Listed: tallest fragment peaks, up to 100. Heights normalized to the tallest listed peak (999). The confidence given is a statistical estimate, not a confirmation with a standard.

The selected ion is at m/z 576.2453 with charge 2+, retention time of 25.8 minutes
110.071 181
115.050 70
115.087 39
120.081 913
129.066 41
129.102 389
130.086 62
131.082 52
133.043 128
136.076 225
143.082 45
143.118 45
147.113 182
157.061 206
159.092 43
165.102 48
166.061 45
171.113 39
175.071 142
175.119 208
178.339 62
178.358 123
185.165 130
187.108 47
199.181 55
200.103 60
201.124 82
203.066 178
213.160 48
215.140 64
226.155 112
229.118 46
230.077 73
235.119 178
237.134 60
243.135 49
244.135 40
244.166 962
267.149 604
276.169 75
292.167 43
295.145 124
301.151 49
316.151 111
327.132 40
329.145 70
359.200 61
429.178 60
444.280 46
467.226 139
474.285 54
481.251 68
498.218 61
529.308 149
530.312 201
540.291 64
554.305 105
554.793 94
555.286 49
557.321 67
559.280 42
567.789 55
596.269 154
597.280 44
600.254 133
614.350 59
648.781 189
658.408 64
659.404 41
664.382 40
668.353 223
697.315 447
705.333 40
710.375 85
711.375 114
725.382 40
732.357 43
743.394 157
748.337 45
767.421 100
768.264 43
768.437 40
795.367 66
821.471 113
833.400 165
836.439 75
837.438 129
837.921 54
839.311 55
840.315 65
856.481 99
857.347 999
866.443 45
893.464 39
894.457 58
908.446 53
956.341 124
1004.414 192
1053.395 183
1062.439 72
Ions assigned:
mz,ion
175.119,y1 +R
467.226,y3 +YE
596.269,y4 +E
697.315,y5 +T
857.347,y6 +C[+57.0215]
429.178,y6^2+
1004.414,y7 +F
295.145,b2 +FF
840.315,y6-NH3
267.149,a2
120.081,imm(F)
133.043,imm(C(cam))
136.076,imm(Y)
Call: FFC[+57.0215]TEYER
Match probability: 0.99
Molecular formula: C52H70N12O16S; Explained intensity: 34%; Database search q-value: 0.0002; Neutral mass: 1150.476 Da; Order not shown by the fragments: Y6-E7

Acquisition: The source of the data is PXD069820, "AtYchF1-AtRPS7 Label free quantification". The biological material was derived from Arabidopsis thaliana. Conditions of this sample: material: whole seedlings; time: 11 days old. The digesting enzyme was trypsin. Spectra from Orbitrap Fusion Lumos, fragmentation method HCD.